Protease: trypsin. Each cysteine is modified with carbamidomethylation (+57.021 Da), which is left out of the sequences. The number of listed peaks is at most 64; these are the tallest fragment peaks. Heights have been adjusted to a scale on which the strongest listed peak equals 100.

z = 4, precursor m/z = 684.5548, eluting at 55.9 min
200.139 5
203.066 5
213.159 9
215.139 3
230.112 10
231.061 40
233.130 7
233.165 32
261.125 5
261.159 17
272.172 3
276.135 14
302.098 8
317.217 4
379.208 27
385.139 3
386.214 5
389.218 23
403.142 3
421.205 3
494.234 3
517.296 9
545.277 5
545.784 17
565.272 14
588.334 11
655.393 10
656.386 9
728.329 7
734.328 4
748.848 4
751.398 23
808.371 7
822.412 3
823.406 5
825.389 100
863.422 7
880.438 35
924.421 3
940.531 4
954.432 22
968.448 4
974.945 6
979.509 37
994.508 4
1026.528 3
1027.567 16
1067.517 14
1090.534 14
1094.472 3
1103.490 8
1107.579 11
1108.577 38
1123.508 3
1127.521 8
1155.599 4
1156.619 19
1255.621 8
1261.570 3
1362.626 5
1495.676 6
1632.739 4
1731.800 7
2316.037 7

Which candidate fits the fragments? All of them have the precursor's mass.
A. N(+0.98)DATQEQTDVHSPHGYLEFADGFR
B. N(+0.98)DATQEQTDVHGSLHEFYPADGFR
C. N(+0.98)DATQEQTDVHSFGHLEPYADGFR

C

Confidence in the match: good, 95%
Marked peaks: {"y3": 379.208, "y4": 494.234, "y5": 565.272, "y6": 728.329, "y7": 825.389, "y8": 954.432, "y9": 1067.517, "y11+++": 421.205, "y13": 1495.676, "y14": 1632.739, "y15": 1731.800, "b2": 231.061, "b3": 302.098, "b4": 403.142, "y7-NH3": 808.371, "y19-NH3++": 1094.472, "y20-NH3": 2316.037, "b4-H2O": 385.139, "a2": 203.066}